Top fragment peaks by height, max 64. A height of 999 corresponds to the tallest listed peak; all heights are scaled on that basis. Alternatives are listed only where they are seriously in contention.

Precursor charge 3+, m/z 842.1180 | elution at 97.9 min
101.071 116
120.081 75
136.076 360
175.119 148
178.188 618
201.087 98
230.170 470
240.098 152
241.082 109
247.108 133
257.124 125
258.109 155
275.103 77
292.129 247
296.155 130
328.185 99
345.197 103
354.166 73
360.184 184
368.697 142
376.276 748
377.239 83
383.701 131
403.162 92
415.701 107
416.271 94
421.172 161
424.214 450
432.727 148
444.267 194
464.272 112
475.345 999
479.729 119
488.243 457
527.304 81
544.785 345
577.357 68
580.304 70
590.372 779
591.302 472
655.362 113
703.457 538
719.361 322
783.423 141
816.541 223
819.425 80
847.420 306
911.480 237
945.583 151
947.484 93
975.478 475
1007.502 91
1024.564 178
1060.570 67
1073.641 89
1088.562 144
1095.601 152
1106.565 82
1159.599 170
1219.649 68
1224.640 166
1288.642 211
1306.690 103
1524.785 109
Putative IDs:
* [+229.1629]-DVM[+15.9949]QQQLAEYQELLDVK[+229.1629] (99%)
PTMs: a TMT 6/10/11-plex tag on the N-terminus, oxidation on M3 and a TMT 6/10/11-plex tag on K17 | Precursor error: +1.0 ppm | Bonds covered: 16 of 16 | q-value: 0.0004 | Source protein: Lamin-B2 (LMNB2, Q03252) | Neutral mass: 2523.332 Da | Stretches of unproven order: none
Fragment matches:
101.071 116 immonium Q
120.081 75 n/a
136.076 360 immonium Y
175.119 148 n/a
178.188 618 n/a
201.087 98 internal AE
230.170 470 intact tag
240.098 152 internal QE-H2O
241.082 109 n/a
247.108 133 n/a
257.124 125 internal QQ
258.109 155 internal QE
275.103 77 n/a
292.129 247 internal YQ
296.155 130 n/a
328.185 99 internal LDV
345.197 103 b1
354.166 73 n/a
360.184 184 n/a
368.697 142 n/a
376.276 748 y1
377.239 83 n/a
383.701 131 n/a
403.162 92 internal EYQ-H2O
415.701 107 n/a
416.271 94 a2
421.172 161 internal EYQ
424.214 450 n/a
432.727 148 n/a
444.267 194 b2
464.272 112 n/a
475.345 999 y2
479.729 119 n/a
488.243 457 n/a
527.304 81 b3-CH4SO
544.785 345 n/a
577.357 68 n/a
580.304 70 n/a
590.372 779 y3
591.302 472 b3
655.362 113 b4-CH4SO
703.457 538 y4
719.361 322 b4
783.423 141 b5-CH4SO
816.541 223 y5
819.425 80 a5
847.420 306 b5
911.480 237 b6-CH4SO
945.583 151 y6
947.484 93 a6
975.478 475 b6
1007.502 91 n/a
1024.564 178 b7-CH4SO
1060.570 67 a7
1073.641 89 y7
1088.562 144 b7
1095.601 152 b8-CH4SO
1106.565 82 n/a
1159.599 170 b8
1219.649 68 n/a
1224.640 166 b9-CH4SO
1288.642 211 b9
1306.690 103 n/a
1524.785 109 n/a

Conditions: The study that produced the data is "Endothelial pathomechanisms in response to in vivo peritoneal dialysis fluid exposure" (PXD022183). In terms of species, the sample is from Homo sapiens. Cleavage enzyme: trypsin. Spectra were acquired by HCD fragmentation; the instrument was Q Exactive.